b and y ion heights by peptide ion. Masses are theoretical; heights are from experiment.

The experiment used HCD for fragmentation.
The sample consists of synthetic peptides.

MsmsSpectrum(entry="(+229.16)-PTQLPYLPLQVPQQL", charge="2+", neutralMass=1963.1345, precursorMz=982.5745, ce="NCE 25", ms2=[(260.16, 13, "y2"), (388.22, 2, "y3"), (485.27, 100, "y4"), (556.33, 2, "b3"), (584.34, 10, "y5"), (669.41, 15, "b4"), (712.40, 2, "y6"), (922.54, 11, "y8"), (929.53, 7, "b6"), (1035.62, 1, "y9"), (1042.61, 41, "b7"), (1252.75, 5, "b9"), (1295.74, 1, "y11"), (1380.81, 11, "b10"), (1479.88, 49, "b11")])

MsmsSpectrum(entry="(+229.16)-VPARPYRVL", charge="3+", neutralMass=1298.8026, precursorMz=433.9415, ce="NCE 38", ms2=[(132.10, 10, "y1"), (231.17, 5, "y2"), (324.20, 9, "y5²⁺"), (327.22, 30, "b4²⁺"), (329.24, 100, "b1"), (375.74, 3, "b5²⁺"), (387.27, 6, "y3"), (402.25, 1, "y6²⁺"), (426.29, 5, "b2"), (437.77, 2, "y7²⁺"), (457.28, 15, "b6²⁺"), (486.29, 29, "y8²⁺"), (497.33, 24, "b3"), (550.33, 15, "y4"), (647.39, 55, "y5"), (971.58, 3, "y8")])

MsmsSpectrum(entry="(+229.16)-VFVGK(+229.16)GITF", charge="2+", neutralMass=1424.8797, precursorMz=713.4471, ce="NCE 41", ms2=[(166.09, 5, "y1"), (267.13, 4, "y2"), (329.24, 100, "b1"), (476.31, 92, "b2"), (495.33, 15, "b5²⁺"), (523.84, 43, "b6²⁺"), (575.38, 45, "b3"), (580.38, 28, "b7²⁺"), (630.91, 10, "b8²⁺"), (632.40, 22, "b4"), (794.50, 17, "y5"), (851.52, 54, "y6"), (950.59, 31, "y7"), (1097.66, 34, "y8")])

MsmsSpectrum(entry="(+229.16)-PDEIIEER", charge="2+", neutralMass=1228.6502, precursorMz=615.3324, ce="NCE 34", ms2=[(175.12, 57, "y1"), (304.16, 100, "y2"), (433.20, 3, "y3"), (442.25, 36, "b2"), (546.29, 4, "y4"), (571.29, 28, "b3"), (659.37, 10, "y5"), (684.38, 33, "b4"), (788.41, 23, "y6"), (797.46, 22, "b5"), (903.44, 3, "y7"), (926.50, 36, "b6"), (1055.55, 15, "b7")])

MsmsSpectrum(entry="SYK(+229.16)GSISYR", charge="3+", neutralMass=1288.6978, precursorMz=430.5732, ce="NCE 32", ms2=[(175.12, 28, "y1"), (251.10, 10, "b2"), (304.68, 3, "b3²⁺"), (338.18, 3, "y2"), (425.21, 31, "y3"), (520.31, 100, "y7²⁺"), (538.30, 26, "y4"), (601.84, 5, "y8²⁺"), (608.36, 5, "b3"), (625.33, 12, "y5"), (665.38, 4, "b4"), (682.35, 46, "y6"), (752.41, 3, "b5")])

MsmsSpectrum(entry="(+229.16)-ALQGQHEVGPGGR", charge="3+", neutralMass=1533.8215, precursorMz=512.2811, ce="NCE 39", ms2=[(175.12, 16, "y1"), (301.21, 23, "b1"), (386.21, 29, "y4"), (404.71, 25, "y8²⁺"), (414.29, 42, "b2"), (432.75, 49, "b6²⁺"), (443.24, 100, "y5"), (497.27, 42, "b7²⁺"), (542.30, 97, "y6"), (546.80, 6, "b8²⁺"), (575.31, 4, "b9²⁺"), (599.37, 44, "b4"), (671.35, 72, "y7"), (727.43, 93, "b5"), (808.41, 22, "y8"), (993.49, 3, "y10")])

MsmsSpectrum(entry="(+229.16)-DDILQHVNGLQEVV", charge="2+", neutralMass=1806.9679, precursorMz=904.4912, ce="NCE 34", ms2=[(118.09, 2, "y1"), (217.15, 2, "y2"), (345.20, 11, "b1"), (460.22, 43, "b2"), (474.26, 1, "y4"), (525.79, 32, "b7²⁺"), (573.31, 35, "b3"), (582.81, 35, "b8²⁺"), (611.32, 76, "b9²⁺"), (667.87, 25, "b10²⁺"), (686.39, 42, "b4"), (731.90, 21, "b11²⁺"), (732.40, 12, "y13²⁺"), (796.42, 24, "b12²⁺"), (814.45, 100, "b5"), (845.95, 5, "b13²⁺"), (951.51, 22, "b6"), (994.53, 1, "y9"), (1050.58, 8, "b7"), (1164.62, 3, "b8"), (1221.64, 2, "b9"), (1334.73, 2, "b10")])